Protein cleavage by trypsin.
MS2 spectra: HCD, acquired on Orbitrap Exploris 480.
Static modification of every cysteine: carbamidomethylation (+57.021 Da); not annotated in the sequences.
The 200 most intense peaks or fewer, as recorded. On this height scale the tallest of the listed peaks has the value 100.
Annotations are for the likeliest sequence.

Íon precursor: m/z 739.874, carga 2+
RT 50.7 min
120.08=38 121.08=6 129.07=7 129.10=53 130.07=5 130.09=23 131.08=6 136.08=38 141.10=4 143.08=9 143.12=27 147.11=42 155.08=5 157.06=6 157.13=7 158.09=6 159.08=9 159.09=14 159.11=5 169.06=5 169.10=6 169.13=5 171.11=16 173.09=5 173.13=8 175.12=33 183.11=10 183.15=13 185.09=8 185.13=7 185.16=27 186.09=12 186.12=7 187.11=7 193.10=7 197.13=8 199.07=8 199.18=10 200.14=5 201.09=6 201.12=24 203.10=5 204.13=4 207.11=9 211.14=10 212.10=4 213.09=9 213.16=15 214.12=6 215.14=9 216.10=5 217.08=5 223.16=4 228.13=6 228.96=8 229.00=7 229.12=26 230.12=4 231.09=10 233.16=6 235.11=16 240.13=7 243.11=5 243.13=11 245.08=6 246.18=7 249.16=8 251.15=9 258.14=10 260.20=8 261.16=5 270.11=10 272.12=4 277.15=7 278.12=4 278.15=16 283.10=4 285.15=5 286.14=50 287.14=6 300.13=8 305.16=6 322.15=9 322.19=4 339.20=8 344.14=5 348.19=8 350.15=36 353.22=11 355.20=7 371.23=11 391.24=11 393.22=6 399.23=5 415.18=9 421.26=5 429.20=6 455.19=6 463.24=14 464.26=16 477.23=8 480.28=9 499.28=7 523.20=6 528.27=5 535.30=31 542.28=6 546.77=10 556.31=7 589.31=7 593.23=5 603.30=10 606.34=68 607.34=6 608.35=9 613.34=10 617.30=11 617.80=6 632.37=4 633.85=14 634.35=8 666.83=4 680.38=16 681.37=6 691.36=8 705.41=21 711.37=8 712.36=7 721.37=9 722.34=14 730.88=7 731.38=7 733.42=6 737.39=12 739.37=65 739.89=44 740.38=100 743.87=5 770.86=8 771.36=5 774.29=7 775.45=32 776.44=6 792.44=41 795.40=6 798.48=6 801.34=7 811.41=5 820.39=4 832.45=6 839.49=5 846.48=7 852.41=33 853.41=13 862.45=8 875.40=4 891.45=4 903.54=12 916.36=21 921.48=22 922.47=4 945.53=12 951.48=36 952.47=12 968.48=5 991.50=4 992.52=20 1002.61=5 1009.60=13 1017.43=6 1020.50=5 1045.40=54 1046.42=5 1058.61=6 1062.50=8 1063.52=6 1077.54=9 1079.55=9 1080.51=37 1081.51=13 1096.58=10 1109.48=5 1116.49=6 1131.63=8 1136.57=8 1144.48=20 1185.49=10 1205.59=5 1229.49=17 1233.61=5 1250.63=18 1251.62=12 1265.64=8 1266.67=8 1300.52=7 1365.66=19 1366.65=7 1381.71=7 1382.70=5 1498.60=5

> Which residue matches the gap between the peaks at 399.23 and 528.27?
Gap of 129.04 observed, consistent with residue mass 129.04 for glutamate (E).

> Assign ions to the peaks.
147.11	y1 +K
260.20	y2 +I
480.28	y4 +GY
737.39	y6 +EQ
852.41	y7 +D
951.48	y8 +V
1080.51	y9 +E
1250.63	y11 +GL
1365.66	y12 +N[Deamidated]
229.12	b2 +IN[Deamidated]
286.14	b3 +G
399.23	b4 +L
528.27	b5 +E
129.10	y1-H2O
130.09	y1-NH3
1062.50	y9-H2O
1233.61	y11-NH3
617.30	y11-NH3^2
201.12	a2
258.14	a3
344.14	internal EVD
415.18	internal N[Deamidated]GLE
136.08	imm(Y)
230.12	b2 iso1
287.14	b3 iso1
617.80	y11-NH3^2 iso1
853.41	y7 iso1
1081.51	y9 iso1
1366.65	y12 iso1

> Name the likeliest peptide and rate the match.
  IN[Deamidated]GLEVDEQGYIK: 0.99

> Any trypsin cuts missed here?
None present.

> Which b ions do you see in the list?
b2, b3, b4 and b5.